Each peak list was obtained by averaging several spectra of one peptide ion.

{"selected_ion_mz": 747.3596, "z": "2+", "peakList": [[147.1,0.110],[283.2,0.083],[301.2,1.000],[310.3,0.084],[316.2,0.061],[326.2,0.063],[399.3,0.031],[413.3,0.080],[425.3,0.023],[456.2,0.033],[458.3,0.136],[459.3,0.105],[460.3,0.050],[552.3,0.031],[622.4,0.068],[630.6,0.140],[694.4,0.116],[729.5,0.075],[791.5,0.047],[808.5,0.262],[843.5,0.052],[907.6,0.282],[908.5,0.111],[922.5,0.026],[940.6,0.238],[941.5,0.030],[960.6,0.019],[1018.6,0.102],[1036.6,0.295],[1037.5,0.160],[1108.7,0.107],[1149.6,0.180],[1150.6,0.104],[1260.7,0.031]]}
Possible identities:
* SEQLEVNYTEPGK (prob. 0.99)
Elemental formula: C64H100N16O25; Monoisotopic mass: 1492.7046 Da; Matched intensity: 75%; Cleavages seen: 7 of 12; Residues whose order the peaks leave open: S1-Q3, Y8-E10, P11-G12
Annotation: 301.2 y3; 1036.6 y9; 907.6 y8; 808.5 y7; 1149.6 y10; 1037.5 y9 iso1; 630.6 y11-H2O^2; 458.3 b4; 694.4 y6; 908.5 y8 iso1; 147.1 y1; 1150.6 y10 iso1; 1018.6 y9-H2O; 283.2 y3-H2O; 413.3 y4-NH3; 791.5 y7-NH3; 1260.7 y11-NH3

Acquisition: The sample was prepared from Zea mays. How were the ions fragmented? By HCD. Fragment masses are of low resolution, good to about 0.5 m/z.